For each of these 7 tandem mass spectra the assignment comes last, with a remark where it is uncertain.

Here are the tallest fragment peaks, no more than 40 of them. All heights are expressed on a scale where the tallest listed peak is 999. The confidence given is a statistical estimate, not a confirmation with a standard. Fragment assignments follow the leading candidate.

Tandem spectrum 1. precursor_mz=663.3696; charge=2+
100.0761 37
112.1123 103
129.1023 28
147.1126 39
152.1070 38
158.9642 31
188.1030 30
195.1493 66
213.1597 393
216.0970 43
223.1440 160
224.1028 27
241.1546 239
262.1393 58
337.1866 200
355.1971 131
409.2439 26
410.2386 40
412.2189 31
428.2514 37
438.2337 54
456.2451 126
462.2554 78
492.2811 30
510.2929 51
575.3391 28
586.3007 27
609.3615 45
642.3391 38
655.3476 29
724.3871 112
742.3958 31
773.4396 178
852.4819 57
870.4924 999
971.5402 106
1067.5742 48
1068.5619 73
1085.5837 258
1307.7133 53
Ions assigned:
y1	147.1126
y2	262.1393
y4	462.2554
y5	575.3391
y7	773.4396
y8	870.4924
y9	971.5402
y10	1085.5837
b2	241.1546
b3	355.1971
b4	456.2451
y1-H2O	129.1023
y8-H2O	852.4819
y10-H2O	1067.5742
y10-NH3	1068.5619
b2-H2O	223.1440
b3-H2O	337.1866
b4-H2O	438.2337
a1	112.1123
a2	213.1597
a4	428.2514
int. TN-CO	188.1030
int. TN	216.0970
int. PPTL	409.2439
int. PPTLT	510.2929
int. PPTLTV	609.3615
Likeliest peptide: (+26)-LTNTPPTLTVDK
Posterior probability: 80%
Lower-ranked matches: none

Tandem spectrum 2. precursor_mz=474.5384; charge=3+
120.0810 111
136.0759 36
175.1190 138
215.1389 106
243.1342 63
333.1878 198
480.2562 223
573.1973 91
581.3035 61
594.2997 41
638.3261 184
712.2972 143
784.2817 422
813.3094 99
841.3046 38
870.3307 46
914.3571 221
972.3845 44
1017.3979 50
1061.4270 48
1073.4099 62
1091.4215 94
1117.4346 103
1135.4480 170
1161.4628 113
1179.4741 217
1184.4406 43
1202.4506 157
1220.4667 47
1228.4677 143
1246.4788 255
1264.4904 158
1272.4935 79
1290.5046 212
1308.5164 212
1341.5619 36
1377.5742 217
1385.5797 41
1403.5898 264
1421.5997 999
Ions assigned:
y1	175.1190
y3	333.1878
y4	480.2562
y5	581.3035
y6	638.3261
y11	1179.4741
y12	1308.5164
b2	243.1342
b7	784.2817
b8	841.3046
y11-H2O	1161.4628
y12-H2O	1290.5046
a2	215.1389
a8	813.3094
prec	1421.5997
Imm-F	120.0810
Imm-Y	136.0759
Likeliest peptide: IEYAGPDGTFGTR with a calcium ion in place of two protons (+37.947 Da); the site is not settled
Posterior probability: 90%
Lower-ranked matches: none
From protein: Putative Surface associated S-layer protein (NCAV_0187, A0A2K5AP30)

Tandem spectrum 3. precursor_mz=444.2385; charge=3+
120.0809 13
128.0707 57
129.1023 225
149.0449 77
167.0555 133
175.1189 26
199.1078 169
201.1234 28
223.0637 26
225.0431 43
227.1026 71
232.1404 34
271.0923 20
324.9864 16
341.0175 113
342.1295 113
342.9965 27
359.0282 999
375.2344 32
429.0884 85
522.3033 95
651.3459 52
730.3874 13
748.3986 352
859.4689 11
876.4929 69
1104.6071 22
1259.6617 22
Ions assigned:
y1	175.1189
y3	375.2344
y4	522.3033
y5	651.3459
y6	748.3986
y7	876.4929
y9	1104.6071
b2	227.1026
b3	342.1295
y6-H2O	730.3874
y7-NH3	859.4689
a2	199.1078
Imm-F	120.0809
Likeliest peptide: (+26)-AEDIKPEFSIR
Posterior probability: 85%
Lower-ranked matches: none
Mods: an acetaldehyde adduct on the N-terminus
Monoisotopic mass: 1329.6929 Da
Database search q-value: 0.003
From protein: YNCE-like beta-propeller domain-containing protein (NCAV_0415, A0A2K5APS5)
Order taken from the database: A1-E2, S9-I10

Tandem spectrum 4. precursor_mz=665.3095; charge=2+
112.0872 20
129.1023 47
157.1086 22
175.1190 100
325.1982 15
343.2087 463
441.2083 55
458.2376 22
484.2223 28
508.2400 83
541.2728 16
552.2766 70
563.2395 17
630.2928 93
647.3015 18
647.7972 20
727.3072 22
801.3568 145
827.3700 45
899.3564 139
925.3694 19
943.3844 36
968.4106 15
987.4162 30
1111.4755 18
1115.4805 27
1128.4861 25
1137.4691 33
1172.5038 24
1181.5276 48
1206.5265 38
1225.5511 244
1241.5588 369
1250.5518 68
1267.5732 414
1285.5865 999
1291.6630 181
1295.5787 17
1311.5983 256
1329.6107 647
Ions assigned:
y1	175.1190
y3	343.2087
y4	458.2376
y8	968.4106
y9	1115.4805
b8	987.4162
y1-H2O	157.1086
y3-H2O	325.1982
y4-NH3	441.2083
y5-H2O	541.2728
prec	1329.6107
Imm-R-NH3	112.0872
Likeliest peptide: LTFKENTDPAR, carrying a calcium ion in place of two protons (+37.947 Da) at an undetermined site
Posterior probability: 90%
Lower-ranked matches: none
From protein: Putative Surface associated S-layer protein (NCAV_0187, A0A2K5AP30)

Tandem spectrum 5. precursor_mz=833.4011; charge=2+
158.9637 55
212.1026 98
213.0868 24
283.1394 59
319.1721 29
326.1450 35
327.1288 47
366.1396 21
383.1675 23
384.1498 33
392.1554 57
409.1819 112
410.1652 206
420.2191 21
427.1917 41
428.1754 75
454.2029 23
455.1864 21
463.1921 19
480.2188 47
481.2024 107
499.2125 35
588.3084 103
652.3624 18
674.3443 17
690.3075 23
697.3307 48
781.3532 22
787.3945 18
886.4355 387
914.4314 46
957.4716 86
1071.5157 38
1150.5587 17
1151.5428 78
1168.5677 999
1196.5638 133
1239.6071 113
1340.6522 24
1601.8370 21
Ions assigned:
y3	319.1721
y4	420.2191
y6	588.3084
y9	886.4355
y10	957.4716
y11	1071.5157
y12	1168.5677
y13	1239.6071
y14	1340.6522
b2	212.1026
b3	326.1450
b4	427.1917
y12-H2O	1150.5587
y12-NH3	1151.5428
b4-H2O	409.1819
b4-NH3	410.1652
b5-H2O	480.2188
b5-NH3	481.2024
int. APN	283.1394
Likeliest peptide: (+26)-ANNTAPNAPSNPATGSR
Posterior probability: 80%
Lower-ranked matches: none

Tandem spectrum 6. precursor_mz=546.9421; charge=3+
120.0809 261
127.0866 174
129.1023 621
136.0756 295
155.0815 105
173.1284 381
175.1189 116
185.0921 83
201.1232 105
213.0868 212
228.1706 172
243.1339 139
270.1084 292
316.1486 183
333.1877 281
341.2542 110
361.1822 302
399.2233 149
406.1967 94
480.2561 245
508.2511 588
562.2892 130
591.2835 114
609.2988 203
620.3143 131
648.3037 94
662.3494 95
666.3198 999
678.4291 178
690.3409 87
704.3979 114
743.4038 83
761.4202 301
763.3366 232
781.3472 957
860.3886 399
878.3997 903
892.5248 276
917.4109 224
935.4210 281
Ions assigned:
y1	175.1189
y3	361.1822
y4	508.2511
y5	609.2988
y6	666.3198
y7	781.3472
y8	878.3997
y9	935.4210
b2	228.1706
b3	341.2542
b6	704.3979
b7	761.4202
y5-H2O	591.2835
y6-H2O	648.3037
y7-H2O	763.3366
y8-H2O	860.3886
y9-H2O	917.4109
b7-H2O	743.4038
int. GP-CO	127.0866
int. GP	155.0815
int. PD-CO	185.0921
int. PD	213.0868
int. IE	243.1339
int. GPD	270.1084
int. IEY	406.1967
Imm-F	120.0809
Imm-Y	136.0756
Likeliest peptide: VKIEYAGPDGTFGT(fo)R
Posterior probability: 45%
Lower-ranked matches: VKIEYAGPDGT(fo)FGTR (40%)
From protein: Putative Surface associated S-layer protein (NCAV_0187, A0A2K5AP30)

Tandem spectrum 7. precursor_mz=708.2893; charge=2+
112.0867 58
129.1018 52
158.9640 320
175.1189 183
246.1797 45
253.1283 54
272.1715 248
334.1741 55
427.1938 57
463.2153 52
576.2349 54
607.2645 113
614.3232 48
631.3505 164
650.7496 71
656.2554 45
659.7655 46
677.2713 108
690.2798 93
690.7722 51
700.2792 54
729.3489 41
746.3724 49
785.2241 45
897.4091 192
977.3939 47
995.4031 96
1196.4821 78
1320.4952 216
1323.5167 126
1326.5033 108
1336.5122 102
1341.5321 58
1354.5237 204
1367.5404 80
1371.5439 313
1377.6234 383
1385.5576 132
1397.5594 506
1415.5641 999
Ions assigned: none
Likeliest peptide: unknown

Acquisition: The sample derives from Candidatus Nitrosocaldus cavascurensis. The study investigates the subunit composition of the archaeal ammonia monooxygenase (AMO) complex using blue-native PAGE complexome profiling of membrane protein complexes. This dataset covers the thermophilic ammonia-oxidizing archaeon Nitrosocaldus cavascurensis, grown as a bioreactor batch culture; selected gel bands from one membrane preparation were analysed by mass spectrometry. Proteolysis was carried out with trypsin. Measurements were performed with Q Exactive HF as the instrument. These are deconvoluted peaks, so an ion of higher charge, the precursor included, can appear at its 1+ m/z.